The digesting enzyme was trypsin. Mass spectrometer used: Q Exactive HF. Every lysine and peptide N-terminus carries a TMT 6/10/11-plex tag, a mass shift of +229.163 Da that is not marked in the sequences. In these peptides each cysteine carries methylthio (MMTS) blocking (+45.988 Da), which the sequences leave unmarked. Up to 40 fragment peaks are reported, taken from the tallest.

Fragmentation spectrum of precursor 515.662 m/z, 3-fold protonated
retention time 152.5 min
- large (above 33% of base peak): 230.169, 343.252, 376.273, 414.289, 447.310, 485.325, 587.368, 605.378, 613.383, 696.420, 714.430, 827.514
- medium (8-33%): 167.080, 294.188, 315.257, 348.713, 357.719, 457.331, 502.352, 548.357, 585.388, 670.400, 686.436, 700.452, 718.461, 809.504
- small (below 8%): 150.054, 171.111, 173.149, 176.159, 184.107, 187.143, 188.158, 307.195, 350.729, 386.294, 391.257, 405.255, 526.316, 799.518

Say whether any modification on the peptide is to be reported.
No modifications to list.

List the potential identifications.
IAAQTLLGTAK (prob. 0.99)

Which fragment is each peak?
* 376.273 = y1+
* 447.310 = y2+
* 548.357 = y3+
* 605.378 = y4+
* 718.461 = y5+
* 343.252 = b1+
* 414.289 = b2+
* 485.325 = b3+
* 613.383 = b4+
* 714.430 = b5+
* 827.514 = b6+
* 587.368 = y4-H2O+
* 294.188 = y4-H2O++
* 700.452 = y5-H2O+
* 350.729 = y5-H2O++
* 696.420 = b5-H2O+
* 809.504 = b6-H2O+
* 315.257 = a1+
* 386.294 = a2+
* 457.331 = a3+
* 585.388 = a4+
* 686.436 = a5+
* 799.518 = a6+
* 171.111 = internal-LG
* 230.169 = whole tag

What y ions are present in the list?
y1, y2, y3, y4 and y5.

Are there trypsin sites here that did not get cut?
None present.